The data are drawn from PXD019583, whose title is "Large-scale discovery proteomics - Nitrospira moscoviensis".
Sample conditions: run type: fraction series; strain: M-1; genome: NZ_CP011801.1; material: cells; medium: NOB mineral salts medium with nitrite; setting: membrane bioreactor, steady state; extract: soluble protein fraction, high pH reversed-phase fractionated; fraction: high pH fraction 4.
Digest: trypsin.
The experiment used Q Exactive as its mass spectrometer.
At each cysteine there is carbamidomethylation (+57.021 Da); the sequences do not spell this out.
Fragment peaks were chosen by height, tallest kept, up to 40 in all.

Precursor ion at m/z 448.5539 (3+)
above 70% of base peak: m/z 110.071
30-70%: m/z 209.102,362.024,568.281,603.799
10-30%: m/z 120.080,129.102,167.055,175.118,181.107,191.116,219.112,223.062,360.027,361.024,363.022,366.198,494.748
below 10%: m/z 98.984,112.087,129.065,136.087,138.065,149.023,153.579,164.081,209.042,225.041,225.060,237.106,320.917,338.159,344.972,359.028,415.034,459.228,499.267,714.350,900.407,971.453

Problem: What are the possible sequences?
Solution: HAFAGESQANRR
Estimated confidence: very high, 99%
Lower-ranked matches: nothing close

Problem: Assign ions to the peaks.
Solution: 175.118 [y1] | 366.198 [y6²⁺] | 459.228 [y8²⁺] | 494.748 [y9²⁺] | 568.281 [y10²⁺] | 603.799 [y11²⁺] | 209.102 [b2] | 499.267 [y4-NH3] | 971.453 [y9-NH3] | 338.159 [b3-H2O] | 181.107 [a2] | 129.065 [internal AG] | 191.116 [internal AF-CO] | 219.112 [internal AF] | 110.071 [imm. H] | 112.087 [imm. R-NH3] | 120.080 [imm. F]

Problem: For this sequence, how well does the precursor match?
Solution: Expected m/z 448.5570; deviation -6.8 ppm.